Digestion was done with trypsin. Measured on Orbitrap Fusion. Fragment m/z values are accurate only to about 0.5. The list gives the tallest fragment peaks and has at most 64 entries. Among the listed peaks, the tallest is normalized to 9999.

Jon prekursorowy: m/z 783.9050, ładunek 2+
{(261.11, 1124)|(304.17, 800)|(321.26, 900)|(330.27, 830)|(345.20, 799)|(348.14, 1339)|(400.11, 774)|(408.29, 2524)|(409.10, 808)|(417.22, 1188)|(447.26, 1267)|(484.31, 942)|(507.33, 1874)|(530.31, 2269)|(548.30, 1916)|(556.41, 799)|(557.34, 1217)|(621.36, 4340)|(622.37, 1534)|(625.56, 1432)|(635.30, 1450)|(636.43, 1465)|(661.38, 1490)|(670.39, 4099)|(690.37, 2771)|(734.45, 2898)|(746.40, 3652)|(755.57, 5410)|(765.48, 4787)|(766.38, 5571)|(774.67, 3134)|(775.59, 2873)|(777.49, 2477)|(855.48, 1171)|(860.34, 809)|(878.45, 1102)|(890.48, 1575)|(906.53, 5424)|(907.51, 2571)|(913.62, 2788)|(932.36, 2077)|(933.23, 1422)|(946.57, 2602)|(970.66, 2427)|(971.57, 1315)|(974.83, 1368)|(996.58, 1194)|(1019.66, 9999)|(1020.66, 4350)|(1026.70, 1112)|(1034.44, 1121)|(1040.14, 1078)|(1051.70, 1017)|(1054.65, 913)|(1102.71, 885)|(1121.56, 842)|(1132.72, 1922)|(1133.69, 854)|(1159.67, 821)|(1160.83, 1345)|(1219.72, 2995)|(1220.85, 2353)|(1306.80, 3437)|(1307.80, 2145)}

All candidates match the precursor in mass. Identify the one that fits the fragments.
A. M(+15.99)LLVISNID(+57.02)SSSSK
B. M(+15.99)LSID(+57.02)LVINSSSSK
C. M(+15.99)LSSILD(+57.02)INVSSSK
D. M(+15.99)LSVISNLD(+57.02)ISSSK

Option C: M(+15.99)LSSILD(+57.02)INVSSSK. Series b and y, matched ions: 6 for A, 8 for B, 16 for C and 8 for D.

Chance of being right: 0.90
Matched peaks:
  1019.66 y9
  906.53 y8
  1020.66 y9 isotope
  621.36 y6
  1306.80 y12
  774.67 parent-H2O^2
  1219.72 y11
  734.45 y7
  946.57 b8
  907.51 y8 isotope
  408.29 y4
  1220.85 y11 isotope
  530.31 b5-H2O
  1307.80 y12 isotope
  1132.72 y10
  548.30 b5
  507.33 y5
  622.37 y6 isotope
  661.38 b6
  348.14 b3
  417.22 b4-H2O
  261.11 b2
  321.26 y3
  1133.69 y10 isotope
  330.27 b3-H2O
  1159.67 b10
  409.10 y4 isotope